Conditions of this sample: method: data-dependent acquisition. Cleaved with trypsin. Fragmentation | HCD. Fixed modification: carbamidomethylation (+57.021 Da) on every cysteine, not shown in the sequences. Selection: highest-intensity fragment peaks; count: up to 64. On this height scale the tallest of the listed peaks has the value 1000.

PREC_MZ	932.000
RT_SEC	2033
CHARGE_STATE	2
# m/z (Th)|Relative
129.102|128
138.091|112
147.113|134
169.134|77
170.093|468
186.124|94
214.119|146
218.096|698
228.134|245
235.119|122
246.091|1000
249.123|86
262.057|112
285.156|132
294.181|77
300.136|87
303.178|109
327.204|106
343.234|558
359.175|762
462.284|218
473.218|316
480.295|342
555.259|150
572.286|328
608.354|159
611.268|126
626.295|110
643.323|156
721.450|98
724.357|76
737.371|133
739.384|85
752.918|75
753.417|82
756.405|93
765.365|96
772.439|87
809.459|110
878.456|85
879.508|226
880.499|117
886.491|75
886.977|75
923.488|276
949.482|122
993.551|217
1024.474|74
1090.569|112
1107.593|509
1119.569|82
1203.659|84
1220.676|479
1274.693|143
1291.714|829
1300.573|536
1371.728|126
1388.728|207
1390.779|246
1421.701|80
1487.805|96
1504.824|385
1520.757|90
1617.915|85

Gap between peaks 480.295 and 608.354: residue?
The distance between the peaks is 128.059, which fits the residue mass of glutamine (Q), 128.059.

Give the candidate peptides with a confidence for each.
NMINVALNNGTLQHPVK (prob. 99%)

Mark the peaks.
{"y1-H2O": 129.102, "y1": 147.113, "internal-NV-CO": 186.124, "internal-NV": 214.119, "a2": 218.096, "internal-IN": 228.134, "internal-HP": 235.119, "b2": 246.091, "internal-NVA": 285.156, "internal-INV": 327.204, "y3": 343.234, "b3": 359.175, "y4-H2O": 462.284, "b4": 473.218, "y4": 480.295, "b5-NH3": 555.259, "b5": 572.286, "y5": 608.354, "b6-NH3": 626.295, "b6": 643.323, "b7-NH3": 739.384, "y14++": 752.918, "y14++ 13C": 753.417, "b7": 756.405, "y15++": 809.459, "y8": 879.508, "prec-NH3++": 923.488, "y9": 993.551, "y10-NH3": 1090.569, "y10": 1107.593, "y11-NH3": 1203.659, "y11": 1220.676, "y12-NH3": 1274.693, "y12": 1291.714, "y13": 1390.779, "y14-NH3": 1487.805, "y14": 1504.824, "b14": 1520.757, "y15": 1617.915}

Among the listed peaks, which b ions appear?
b2, b3, b4, b5, b6, b7 and b14.

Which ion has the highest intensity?
It is b2 at m/z 246.091: the first 2 residues (NM), charge 1+.

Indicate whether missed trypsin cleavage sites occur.
No site was missed.

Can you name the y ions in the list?
y1, y3, y4, y5, y8, y9, y10, y11, y12, y13, y14 and y15.